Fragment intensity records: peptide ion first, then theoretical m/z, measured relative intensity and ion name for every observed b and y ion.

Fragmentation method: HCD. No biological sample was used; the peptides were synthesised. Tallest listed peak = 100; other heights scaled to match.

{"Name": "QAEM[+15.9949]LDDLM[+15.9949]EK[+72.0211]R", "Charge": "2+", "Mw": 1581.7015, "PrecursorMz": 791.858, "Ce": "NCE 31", "x": [175.1190, 200.1030, 329.1456, 375.2350, 440.2157, 476.1810, 504.2776, 554.2712, 627.7889, 651.3130, 692.3102, 704.8022, 764.3971, 819.3189, 879.4241, 932.4030, 994.4510, 1107.5350, 1254.5704, 1383.6130], "height": [83, 42, 36, 69, 2, 26, 46, 2, 8, 60, 1, 2, 75, 1, 70, 5, 100, 79, 12, 7], "ion": ["y1", "b2", "b3", "y2", "y6(2+)", "b4", "y3", "y8(2+)", "y9(2+)", "y4", "y10(2+)", "b11(2+)", "y5", "b7", "y6", "b8", "y7", "y8", "y9", "y10"]}

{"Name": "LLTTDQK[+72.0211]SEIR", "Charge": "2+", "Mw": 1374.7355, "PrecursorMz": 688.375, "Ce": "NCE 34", "x": [175.1190, 227.1754, 288.2030, 328.2231, 416.7298, 417.2456, 474.2433, 504.2776, 524.7671, 544.7772, 575.2910, 704.3937, 832.4523, 872.4724, 947.4792, 1048.5270, 1149.5746, 1262.6587], "height": [23, 36, 25, 7, 3, 5, 2, 30, 3, 2, 2, 28, 38, 3, 50, 52, 100, 8], "ion": ["y1", "b2", "y2", "b3", "y6(2+)", "y3", "y7(2+)", "y4", "y8(2+)", "b9(2+)", "y9(2+)", "y5", "y6", "b7", "y7", "y8", "y9", "y10"]}

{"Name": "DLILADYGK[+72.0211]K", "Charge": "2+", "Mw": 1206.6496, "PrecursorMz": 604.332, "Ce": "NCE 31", "x": [147.1128, 229.1183, 342.2024, 347.2289, 404.2504, 455.2864, 490.2766, 526.3235, 531.2793, 546.8186, 567.3137, 682.3406, 753.3777, 866.4618, 979.5459], "height": [12, 89, 46, 5, 14, 5, 3, 1, 4, 1, 42, 33, 59, 100, 24], "ion": ["y1", "b2", "b3", "y2", "y3", "b4", "y8(2+)", "b5", "b9(2+)", "y9(2+)", "y4", "y5", "y6", "y7", "y8"]}